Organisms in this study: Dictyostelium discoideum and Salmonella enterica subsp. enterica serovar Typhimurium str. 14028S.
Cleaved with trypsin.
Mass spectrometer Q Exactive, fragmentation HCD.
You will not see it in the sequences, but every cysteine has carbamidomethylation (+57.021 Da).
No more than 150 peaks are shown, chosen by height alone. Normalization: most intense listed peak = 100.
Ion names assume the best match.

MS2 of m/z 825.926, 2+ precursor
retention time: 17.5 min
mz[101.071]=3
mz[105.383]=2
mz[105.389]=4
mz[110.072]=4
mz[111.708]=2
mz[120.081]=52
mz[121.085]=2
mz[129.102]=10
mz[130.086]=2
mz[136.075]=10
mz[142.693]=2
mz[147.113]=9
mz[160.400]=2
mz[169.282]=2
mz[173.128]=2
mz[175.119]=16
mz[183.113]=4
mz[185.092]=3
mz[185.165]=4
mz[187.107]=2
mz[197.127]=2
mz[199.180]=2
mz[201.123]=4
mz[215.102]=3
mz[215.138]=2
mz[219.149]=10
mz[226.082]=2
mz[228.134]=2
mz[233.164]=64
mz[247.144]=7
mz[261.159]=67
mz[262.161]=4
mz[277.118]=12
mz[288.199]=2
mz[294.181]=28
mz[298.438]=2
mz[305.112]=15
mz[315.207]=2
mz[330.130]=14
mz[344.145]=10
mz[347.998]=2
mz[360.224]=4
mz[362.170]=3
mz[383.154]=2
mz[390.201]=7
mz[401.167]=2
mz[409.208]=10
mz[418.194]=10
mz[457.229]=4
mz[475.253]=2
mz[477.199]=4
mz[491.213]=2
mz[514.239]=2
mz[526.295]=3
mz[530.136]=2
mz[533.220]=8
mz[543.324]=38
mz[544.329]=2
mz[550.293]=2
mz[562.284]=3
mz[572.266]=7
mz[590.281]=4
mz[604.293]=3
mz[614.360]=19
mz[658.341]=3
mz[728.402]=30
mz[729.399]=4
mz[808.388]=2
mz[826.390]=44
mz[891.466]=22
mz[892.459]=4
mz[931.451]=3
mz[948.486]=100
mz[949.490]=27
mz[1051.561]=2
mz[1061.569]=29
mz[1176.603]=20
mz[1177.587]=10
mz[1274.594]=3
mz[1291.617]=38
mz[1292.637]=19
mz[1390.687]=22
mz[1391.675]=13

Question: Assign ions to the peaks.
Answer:
  120.081 F immonium
  121.085 F immonium M+1
  136.075 Y immonium
  175.119 y1
  185.092 int. PS
  187.107 int. VD-CO
  215.102 int. VD
  219.149 int. FV-CO
  233.164 a2
  247.144 int. FV
  261.159 b2
  262.161 b2 M+1
  288.199 y2
  330.130 int. VDD
  344.145 int. DDL
  360.224 b3
  362.170 int. FVD
  401.167 int. DDLG
  475.253 b4
  477.199 int. FVDD
  526.295 y5-NH3
  543.324 y5
  544.329 y5 M+1
  562.284 a5
  572.266 b5-H2O
  590.281 b5
  614.360 y6
  728.402 y7
  729.399 y7 M+1
  891.466 y8
  931.451 y9-NH3
  948.486 y9
  949.490 y9 M+1
  1061.569 y10
  1176.603 y11
  1274.594 b12-H2O
  1291.617 y12
  1390.687 y13

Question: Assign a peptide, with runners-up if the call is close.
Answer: LFVDDLGYNAPSAIR
P(correct): 0.99